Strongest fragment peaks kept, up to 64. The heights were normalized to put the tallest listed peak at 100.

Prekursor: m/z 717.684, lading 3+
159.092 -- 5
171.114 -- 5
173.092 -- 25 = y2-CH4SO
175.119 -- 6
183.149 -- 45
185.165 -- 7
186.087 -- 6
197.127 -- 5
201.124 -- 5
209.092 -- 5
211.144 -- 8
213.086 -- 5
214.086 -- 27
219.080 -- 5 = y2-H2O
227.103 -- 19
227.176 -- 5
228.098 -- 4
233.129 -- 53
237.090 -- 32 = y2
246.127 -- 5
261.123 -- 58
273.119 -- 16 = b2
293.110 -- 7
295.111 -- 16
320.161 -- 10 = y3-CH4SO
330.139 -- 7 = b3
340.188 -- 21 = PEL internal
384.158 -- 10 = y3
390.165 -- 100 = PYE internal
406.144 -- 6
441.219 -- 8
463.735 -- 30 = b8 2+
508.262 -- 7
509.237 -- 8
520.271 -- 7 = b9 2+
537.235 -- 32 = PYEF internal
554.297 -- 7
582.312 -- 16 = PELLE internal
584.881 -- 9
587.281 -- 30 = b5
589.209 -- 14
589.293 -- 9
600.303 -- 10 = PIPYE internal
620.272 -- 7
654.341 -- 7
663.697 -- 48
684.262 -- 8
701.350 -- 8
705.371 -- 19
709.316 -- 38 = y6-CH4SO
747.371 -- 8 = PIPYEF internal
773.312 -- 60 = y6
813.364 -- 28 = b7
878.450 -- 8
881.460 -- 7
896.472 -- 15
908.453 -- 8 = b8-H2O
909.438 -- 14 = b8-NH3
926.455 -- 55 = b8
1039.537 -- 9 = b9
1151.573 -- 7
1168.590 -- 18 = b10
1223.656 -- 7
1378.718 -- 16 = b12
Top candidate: [+57.0215]-TNGKEPELLEPIPYEFM[+15.9949]A
How sure: 35%
Other contenders: TNGK[+57.0215]EPELLEPIPYEFM[+15.9949]A, probability 5%; other, probability 60%
Neutral mass: 2150.030 Da

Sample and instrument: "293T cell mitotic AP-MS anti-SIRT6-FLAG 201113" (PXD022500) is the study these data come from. Species sampled: Homo sapiens. Recorded for this sample: strain: HEK293T; material: cells; treatment: paclitaxel (mitotic arrest); time: mitosis; medium: DMEM with 10% fetal bovine serum; extract: anti-FLAG immunoprecipitation, in-gel digest. Proteins were digested with trypsin. Peptides were fragmented with HCD and the spectra were recorded on Q Exactive HF.